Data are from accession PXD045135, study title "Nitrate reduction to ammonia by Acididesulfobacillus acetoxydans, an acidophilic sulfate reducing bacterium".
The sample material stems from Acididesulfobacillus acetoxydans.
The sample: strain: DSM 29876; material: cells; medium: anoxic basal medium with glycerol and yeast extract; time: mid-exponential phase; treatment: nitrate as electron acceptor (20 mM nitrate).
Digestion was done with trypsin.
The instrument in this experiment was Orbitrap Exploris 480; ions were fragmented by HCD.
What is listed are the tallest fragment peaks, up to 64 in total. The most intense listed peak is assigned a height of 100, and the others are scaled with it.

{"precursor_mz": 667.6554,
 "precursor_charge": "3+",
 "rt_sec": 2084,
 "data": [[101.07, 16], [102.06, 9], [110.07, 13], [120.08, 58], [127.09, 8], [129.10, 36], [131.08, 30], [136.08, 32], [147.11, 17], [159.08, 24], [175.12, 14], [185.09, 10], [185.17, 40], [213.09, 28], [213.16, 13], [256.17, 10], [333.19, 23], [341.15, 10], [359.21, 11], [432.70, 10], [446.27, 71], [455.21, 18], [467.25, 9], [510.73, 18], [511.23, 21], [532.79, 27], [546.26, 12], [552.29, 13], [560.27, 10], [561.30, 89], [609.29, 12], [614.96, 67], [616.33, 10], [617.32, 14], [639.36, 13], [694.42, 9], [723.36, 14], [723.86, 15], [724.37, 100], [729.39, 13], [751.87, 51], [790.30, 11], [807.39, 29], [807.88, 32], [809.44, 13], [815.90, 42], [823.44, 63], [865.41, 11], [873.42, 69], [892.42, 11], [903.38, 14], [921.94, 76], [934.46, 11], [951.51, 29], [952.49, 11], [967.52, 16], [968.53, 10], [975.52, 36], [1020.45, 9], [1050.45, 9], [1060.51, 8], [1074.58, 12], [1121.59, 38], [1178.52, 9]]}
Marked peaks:
175.12,y1 +R
333.19,y3 +GT
446.27,y4 +I
561.30,y5 +D
724.37,y6 +Y
823.44,y7 +V
723.36,y12²⁺
751.87,y13²⁺ +G
815.90,y14²⁺ +Q
873.42,y15²⁺ +D
921.94,y16²⁺ +P
614.96,y16³⁺
159.08,b2 +AS
790.30,b8
903.38,b9 +L
1050.45,b10 +F
1178.52,b11 +Q
934.46,y8-NH3
467.25,y8-H2O²⁺
807.39,y14-NH3²⁺
131.08,a2
185.09,int SP
213.09,int PD
341.15,int PDQ
101.07,imm. Q
120.08,imm. F
136.08,imm. Y
723.86,y12²⁺+i
Best hit: ASPDQGPDLFQVYDIGTR with a sodium ion in place of a proton (+21.982 Da) (unlocalised) 0.90
Protein: Bacterial extracellular solute-binding protein (DEACI_1310, A0A8S0XVX2)
Position in protein: 88-105
Precursor neutral mass: 1999.944 Da